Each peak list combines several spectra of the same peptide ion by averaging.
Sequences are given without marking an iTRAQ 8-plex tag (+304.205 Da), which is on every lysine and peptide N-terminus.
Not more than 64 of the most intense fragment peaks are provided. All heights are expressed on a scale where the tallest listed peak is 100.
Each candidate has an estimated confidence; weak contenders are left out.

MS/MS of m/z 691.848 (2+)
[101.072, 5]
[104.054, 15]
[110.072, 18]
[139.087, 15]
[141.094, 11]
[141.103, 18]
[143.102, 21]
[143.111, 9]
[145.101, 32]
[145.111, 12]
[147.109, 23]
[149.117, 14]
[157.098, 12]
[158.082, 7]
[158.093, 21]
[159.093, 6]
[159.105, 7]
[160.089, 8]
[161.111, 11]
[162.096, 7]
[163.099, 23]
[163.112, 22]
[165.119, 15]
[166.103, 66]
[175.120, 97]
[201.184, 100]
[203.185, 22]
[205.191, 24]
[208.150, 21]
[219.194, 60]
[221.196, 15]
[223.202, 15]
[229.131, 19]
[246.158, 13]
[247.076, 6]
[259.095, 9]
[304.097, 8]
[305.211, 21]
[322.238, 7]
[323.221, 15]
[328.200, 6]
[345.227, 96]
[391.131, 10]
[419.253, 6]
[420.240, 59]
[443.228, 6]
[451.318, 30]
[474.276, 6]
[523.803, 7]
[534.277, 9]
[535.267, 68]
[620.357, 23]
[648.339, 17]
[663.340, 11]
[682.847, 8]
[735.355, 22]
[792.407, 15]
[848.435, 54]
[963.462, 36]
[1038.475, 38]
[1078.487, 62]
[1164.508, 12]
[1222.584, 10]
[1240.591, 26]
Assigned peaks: 175.120 y1 +R, 246.158 y2 +A, 345.227 y3 +V, 848.435 y8, 963.462 y9 +D, 420.240 b1 +D, 535.267 b2 +D, 792.407 b5 +LSG, 1038.475 b7 +MD, 158.093 y1-NH3, 229.131 y2-NH3, 328.200 y3-NH3, 443.228 y4-NH3, 620.357 a3, 682.847 prec-H2O 2+, 247.076 int(MD), 304.097 int(GMD), 391.131 int(SGMD), 104.054 immonium M, 305.211 tag ion
Possible sequences:
  DDLSGMDVAR | 99%
Mods: only the fixed ones | Calculated mass: 1381.6814 Da | Share of listed intensity explained: 42% | Backbone bonds with an ion: 6 of 9 | Protein match: Bifunctional aspartokinase/homoserine dehydrogenase 1 (thrA, P00561) | Order taken from the database: L3-G5, M6-D7

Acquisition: The analysed material came from Escherichia coli. MS/MS fragmentation: HCD.